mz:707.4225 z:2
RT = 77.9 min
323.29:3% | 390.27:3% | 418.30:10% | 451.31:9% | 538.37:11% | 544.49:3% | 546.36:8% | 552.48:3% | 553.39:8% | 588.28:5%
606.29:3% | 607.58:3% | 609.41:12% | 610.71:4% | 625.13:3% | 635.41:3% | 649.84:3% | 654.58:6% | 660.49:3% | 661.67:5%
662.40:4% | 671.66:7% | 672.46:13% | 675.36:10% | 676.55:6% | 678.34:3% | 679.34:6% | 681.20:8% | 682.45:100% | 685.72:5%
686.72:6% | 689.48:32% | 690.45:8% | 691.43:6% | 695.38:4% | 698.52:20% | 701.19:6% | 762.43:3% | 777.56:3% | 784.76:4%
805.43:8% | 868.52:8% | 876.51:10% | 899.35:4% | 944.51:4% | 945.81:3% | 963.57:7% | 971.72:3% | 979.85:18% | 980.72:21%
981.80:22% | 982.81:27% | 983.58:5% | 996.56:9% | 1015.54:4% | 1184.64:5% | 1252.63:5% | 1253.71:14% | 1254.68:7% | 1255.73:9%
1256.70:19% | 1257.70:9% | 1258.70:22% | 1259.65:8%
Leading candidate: (+304.21)-LQC(+57.02)VASK(+304.21), very likely, 90%
Molecular formula: C49[13C]14H110N12[15N]4O17S; Calculated mass: 1412.8307 Da; Share of listed intensity explained: 24%; Protein: A-kinase anchor protein 9 (AKAP9, Q99996); Protein positions: 3519-3525; Organism: Homo sapiens; Measured neutral mass: 1412.830 Da; Order taken from the database: C3-V4
Labelled peaks: a1+ = 390.27, b1+ = 418.30, y1+ = 451.31, y2+ = 538.37, b2+ = 546.36, y3+ = 609.41, a3+ = 678.34, b3-NH3+ = 689.48, p-H2O++ = 698.52, b4+ = 805.43, y5+ = 868.52, b5+ = 876.51, b6+ = 963.57, y6+ = 996.56

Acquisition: Taxon: Homo sapiens. The sample: strain: HEK293; material: streptavidin pulldown of cell lysate; extract: biotinylated proteins (BASU proximity labelling, streptavidin enrichment); mixed conditions: ZIKV sfRNA-BoxB or control RNA motif, Zika virus or mock infection. Cleaved with trypsin. Mass spectrometer Q Exactive HF, fragmentation CID. Fragment tolerance: 0.5 m/z.